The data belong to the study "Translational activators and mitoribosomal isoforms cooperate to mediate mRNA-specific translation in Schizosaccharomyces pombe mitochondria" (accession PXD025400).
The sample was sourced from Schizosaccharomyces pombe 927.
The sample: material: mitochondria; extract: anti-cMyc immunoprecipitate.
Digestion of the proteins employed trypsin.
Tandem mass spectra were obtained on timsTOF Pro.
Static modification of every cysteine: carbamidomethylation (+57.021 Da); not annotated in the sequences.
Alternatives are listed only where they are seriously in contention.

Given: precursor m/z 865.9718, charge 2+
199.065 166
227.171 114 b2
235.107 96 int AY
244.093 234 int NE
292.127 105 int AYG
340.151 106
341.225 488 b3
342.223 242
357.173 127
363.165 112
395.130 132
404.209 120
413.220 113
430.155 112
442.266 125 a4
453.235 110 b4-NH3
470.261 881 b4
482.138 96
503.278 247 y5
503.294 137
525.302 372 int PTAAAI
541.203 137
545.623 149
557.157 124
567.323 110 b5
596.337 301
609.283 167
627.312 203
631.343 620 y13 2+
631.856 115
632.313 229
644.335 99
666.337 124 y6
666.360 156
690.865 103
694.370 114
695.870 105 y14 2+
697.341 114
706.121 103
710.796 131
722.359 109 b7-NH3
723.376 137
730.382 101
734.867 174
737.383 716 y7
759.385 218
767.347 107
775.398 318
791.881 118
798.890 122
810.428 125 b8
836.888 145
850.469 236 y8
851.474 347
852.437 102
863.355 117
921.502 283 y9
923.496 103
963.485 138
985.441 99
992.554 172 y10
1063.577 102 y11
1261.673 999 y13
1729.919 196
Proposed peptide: IINEPTAAAIAYGLDAK, probability 0.99
Elemental formula: C78H127N19O25
Error: +2.3 ppm
Intensity explained: 51%
Bond coverage: 11 of 16
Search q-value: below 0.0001
Stretches of unproven order: G13-K17